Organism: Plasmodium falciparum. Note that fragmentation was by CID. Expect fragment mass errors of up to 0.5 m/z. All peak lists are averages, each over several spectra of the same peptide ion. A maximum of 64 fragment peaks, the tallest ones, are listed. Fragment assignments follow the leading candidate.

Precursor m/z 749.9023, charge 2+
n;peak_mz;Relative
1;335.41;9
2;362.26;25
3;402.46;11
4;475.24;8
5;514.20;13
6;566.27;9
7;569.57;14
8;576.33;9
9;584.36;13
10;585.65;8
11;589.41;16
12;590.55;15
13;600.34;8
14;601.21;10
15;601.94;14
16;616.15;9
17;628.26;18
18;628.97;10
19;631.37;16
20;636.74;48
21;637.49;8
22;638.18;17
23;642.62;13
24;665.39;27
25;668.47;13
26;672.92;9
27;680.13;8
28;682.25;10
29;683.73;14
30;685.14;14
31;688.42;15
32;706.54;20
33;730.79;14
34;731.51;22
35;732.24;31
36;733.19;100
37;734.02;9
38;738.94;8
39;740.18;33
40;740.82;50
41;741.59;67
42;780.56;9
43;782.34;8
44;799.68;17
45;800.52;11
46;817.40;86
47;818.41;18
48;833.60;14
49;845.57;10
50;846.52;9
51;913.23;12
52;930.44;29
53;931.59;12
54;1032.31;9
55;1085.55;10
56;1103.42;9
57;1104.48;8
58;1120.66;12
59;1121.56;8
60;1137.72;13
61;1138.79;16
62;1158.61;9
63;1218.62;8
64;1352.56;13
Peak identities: 362.26 -> y3 +NTK, 475.24 -> y4 +I, 589.41 -> y5 +N, 817.40 -> y7 +NN, 930.44 -> y8 +I, 1158.61 -> y10 +NN, 636.74 -> y11 2+ +N, 682.25 -> b6, 1137.72 -> b10, 1352.56 -> b12 +NT, 665.39 -> b6-NH3, 1120.66 -> b10-NH3, 740.82 -> parent-H2O 2+, 818.41 -> y7 13C, 931.59 -> y8 13C, 1121.56 -> b10-NH3 13C
Proposed sequence: LLNNNINNNINTK
Estimated probability: 99%
Lower-ranked matches: none
PTMs: none; Intensity explained: 34%; Bonds covered: 8 of 12; Residues the ladder does not order: N11-T12